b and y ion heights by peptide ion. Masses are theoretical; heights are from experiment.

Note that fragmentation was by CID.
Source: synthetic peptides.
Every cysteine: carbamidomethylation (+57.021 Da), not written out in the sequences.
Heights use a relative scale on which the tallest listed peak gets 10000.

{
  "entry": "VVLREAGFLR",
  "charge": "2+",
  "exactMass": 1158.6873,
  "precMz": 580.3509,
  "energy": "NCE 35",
  "peak_list": {"175.12": [1600, "y1"],"288.20": [400, "y2"],"312.23": [200, "b3"],"334.71": [200, "b6++"],"363.22": [200, "b7++"],"435.27": [300, "y3"],"468.33": [1300, "b4"],"492.29": [600, "y4"],"493.30": [200, "b9++"],"530.82": [200, "y9++"],"563.33": [10000, "y5"],"597.37": [5601, "b5"],"668.41": [1000, "b6"],"692.37": [1000, "y6"],"725.43": [2800, "b7"],"872.50": [4399, "b8"],"985.58": [3201, "b9"]}
}

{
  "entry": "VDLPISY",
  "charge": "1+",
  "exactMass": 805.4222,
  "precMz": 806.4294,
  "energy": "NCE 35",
  "peak_list": {"269.11": [400, "y2"],"328.19": [100, "b3"],"425.24": [1100, "b4"],"479.25": [10000, "y4"],"538.32": [3999, "b5"],"592.33": [2200, "y5"],"625.36": [5801, "b6"]}
}

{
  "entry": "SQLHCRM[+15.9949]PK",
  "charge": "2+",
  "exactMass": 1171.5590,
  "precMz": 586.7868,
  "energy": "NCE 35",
  "peak_list": {"216.10": [5000, "b2"],"391.20": [5000, "y3"],"422.70": [10000, "y6++"],"465.21": [10000, "b7++"],"466.24": [10000, "b4"],"479.24": [10000, "y7++"],"547.30": [10000, "y4"],"707.33": [10000, "y5"],"782.37": [5000, "b6"],"844.39": [5000, "y6"],"929.41": [10000, "b7"]}
}

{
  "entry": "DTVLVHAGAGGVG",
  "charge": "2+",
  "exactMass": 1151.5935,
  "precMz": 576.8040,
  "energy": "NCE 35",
  "peak_list": {"175.11": [100, "y2"],"217.08": [200, "b2"],"289.15": [300, "y4"],"316.15": [700, "b3"],"360.19": [200, "y5"],"397.21": [600, "b8++"],"417.21": [400, "y6"],"419.23": [100, "y10++"],"429.23": [700, "b4"],"461.24": [200, "b10++"],"468.77": [1200, "y11++"],"488.25": [500, "y7"],"489.75": [2400, "b11++"],"519.29": [400, "y12++"],"528.30": [1300, "b5"],"539.29": [10000, "b12++"],"625.31": [1500, "y8"],"665.36": [300, "b6"],"724.37": [1400, "y9"],"736.40": [200, "b7"],"793.42": [500, "b8"],"837.46": [1600, "y10"],"864.46": [900, "b9"],"921.48": [400, "b10"],"936.53": [400, "y11"],"978.50": [1801, "b11"]}
}

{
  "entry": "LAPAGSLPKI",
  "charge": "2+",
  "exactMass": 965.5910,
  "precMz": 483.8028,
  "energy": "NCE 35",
  "peak_list": {"185.13": [400, "b2"],"353.22": [200, "b4"],"357.25": [200, "y3"],"391.74": [10000, "y8++"],"410.24": [100, "b5"],"418.26": [400, "b9++"],"427.26": [300, "y9++"],"470.33": [100, "y4"],"610.36": [200, "b7"],"614.39": [200, "y6"],"782.48": [1400, "y8"],"835.50": [100, "b9"]}
}

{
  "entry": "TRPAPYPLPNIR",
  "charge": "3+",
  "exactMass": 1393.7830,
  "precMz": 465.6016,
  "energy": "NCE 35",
  "peak_list": {"250.15": [900, "y4++"],"262.15": [1400, "b5++"],"343.68": [2300, "b6++"],"355.21": [7798, "b3"],"392.21": [4399, "b7++"],"426.25": [400, "b4"],"448.75": [10000, "b8++"],"485.28": [200, "y8++"],"499.30": [7100, "y4"],"523.30": [200, "b5"],"612.38": [700, "y5"],"686.36": [3899, "b6"],"709.44": [3201, "y6"],"896.50": [300, "b8"]}
}

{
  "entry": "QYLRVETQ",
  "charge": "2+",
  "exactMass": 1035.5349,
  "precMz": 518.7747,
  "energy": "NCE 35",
  "peak_list": {"147.08": [667, "y1"],"248.12": [10000, "y2"],"281.16": [333, "b4++"],"292.13": [1666, "b2"],"373.21": [333, "y6++"],"377.17": [2333, "y3"],"405.21": [1333, "b3"],"445.74": [2000, "b7++"],"454.75": [667, "y7++"],"476.24": [2666, "y4"],"561.31": [667, "b4"],"632.34": [3667, "y5"],"660.38": [1000, "b5"],"745.42": [5000, "y6"],"789.43": [3000, "b6"],"890.47": [3667, "b7"],"908.48": [667, "y7"]}
}

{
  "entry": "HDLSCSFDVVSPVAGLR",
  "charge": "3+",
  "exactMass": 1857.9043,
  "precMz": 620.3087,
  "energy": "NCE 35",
  "peak_list": {"288.20": [200, "y2"],"307.12": [1400, "b5++"],"345.22": [700, "y3"],"350.64": [1500, "b6++"],"366.18": [100, "b3"],"399.75": [500, "y8++"],"416.26": [700, "y4"],"424.17": [100, "b7++"],"449.28": [400, "y9++"],"453.21": [200, "b4"],"481.69": [1100, "b8++"],"506.79": [700, "y10++"],"515.33": [400, "y5"],"531.22": [7402, "b9++"],"580.33": [300, "y11++"],"580.76": [10000, "b10++"],"612.38": [4900, "y6"],"613.24": [1700, "b5"],"672.80": [200, "b12++"],"699.41": [7500, "y7"],"700.27": [3101, "b6"],"703.86": [500, "y13++"],"722.33": [300, "b13++"],"757.85": [1200, "b14++"],"786.36": [200, "b15++"],"798.48": [5801, "y8"],"842.90": [1400, "b16++"],"847.34": [400, "b7"],"897.55": [200, "y9"],"962.37": [1899, "b8"],"1012.58": [400, "y10"],"1061.44": [1700, "b9"],"1160.50": [500, "b10"],"1247.54": [300, "b11"]}
}

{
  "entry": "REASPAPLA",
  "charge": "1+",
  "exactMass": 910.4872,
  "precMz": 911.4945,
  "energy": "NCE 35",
  "peak_list": {"286.15": [1801, "b2"],"300.19": [3000, "y3"],"357.19": [500, "b3"],"371.23": [400, "y4"],"444.22": [3000, "b4"],"468.28": [2200, "y5"],"541.27": [1400, "b5"],"555.31": [900, "y6"],"612.31": [5898, "b6"],"709.36": [600, "b7"],"755.39": [200, "y8"],"822.45": [10000, "b8"]}
}

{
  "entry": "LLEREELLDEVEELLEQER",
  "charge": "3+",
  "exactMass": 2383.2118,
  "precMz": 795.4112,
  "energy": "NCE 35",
  "peak_list": {"304.16": [900, "y2"],"432.22": [2400, "y3"],"458.74": [100, "y7++"],"498.79": [100, "b8++"],"512.32": [100, "b4"],"523.26": [200, "y8++"],"556.30": [200, "b9++"],"561.26": [7202, "y4"],"572.80": [200, "y9++"],"620.82": [1400, "b10++"],"637.32": [200, "y10++"],"641.36": [300, "b5"],"670.36": [1100, "b11++"],"674.35": [4299, "y5"],"694.83": [200, "y11++"],"734.88": [1801, "b12++"],"751.37": [800, "y12++"],"770.40": [800, "b6"],"787.43": [1500, "y6"],"799.40": [2200, "b13++"],"855.94": [10000, "b14++"],"883.49": [600, "b7"],"912.49": [8799, "b15++"],"916.47": [1200, "y7"],"936.96": [100, "y15++"],"977.01": [5400, "b16++"],"996.57": [1100, "b8"],"1041.04": [4399, "b17++"],"1045.52": [1500, "y8"],"1079.53": [100, "y17++"],"1105.56": [6001, "b18++"],"1111.60": [400, "b9"],"1144.58": [200, "y9"],"1240.64": [600, "b10"],"1339.71": [600, "b11"],"1468.75": [200, "b12"],"1597.80": [200, "b13"]}
}

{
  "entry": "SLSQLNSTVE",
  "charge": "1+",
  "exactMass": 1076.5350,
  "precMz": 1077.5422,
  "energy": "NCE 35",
  "peak_list": {"529.30": [676, "b5"],"549.25": [405, "y5"],"643.34": [1351, "b6"],"662.34": [676, "y6"],"730.37": [2028, "b7"],"790.39": [540, "y7"],"831.42": [2568, "b8"],"877.43": [3918, "y8"],"930.49": [10000, "b9"]}
}

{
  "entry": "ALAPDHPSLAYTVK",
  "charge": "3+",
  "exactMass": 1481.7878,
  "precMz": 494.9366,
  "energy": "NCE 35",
  "peak_list": {"185.13": [700, "b2"],"256.17": [400, "b3"],"605.30": [200, "b6"],"614.32": [4600, "y11++"],"649.84": [10000, "y12++"],"706.38": [100, "y13++"]}
}

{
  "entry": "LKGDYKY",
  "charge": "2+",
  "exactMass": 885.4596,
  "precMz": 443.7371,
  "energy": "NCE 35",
  "peak_list": {"182.08": [2100, "y1"],"242.19": [2500, "b2"],"310.18": [400, "y2"],"353.20": [1200, "b6++"],"387.20": [2700, "y6++"],"414.23": [4299, "b4"],"473.24": [4399, "y3"],"577.30": [600, "b5"],"588.27": [200, "y4"],"645.29": [10000, "y5"],"705.39": [3101, "b6"],"773.38": [500, "y6"]}
}

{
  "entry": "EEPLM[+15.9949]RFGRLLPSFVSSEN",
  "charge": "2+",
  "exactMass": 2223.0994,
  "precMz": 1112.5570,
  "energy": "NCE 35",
  "peak_list": {"866.39": [2222, "y8"],"976.46": [1111, "b8"],"983.51": [10000, "y17++"],"1046.53": [5557, "b18++"],"1048.04": [3333, "y18++"]}
}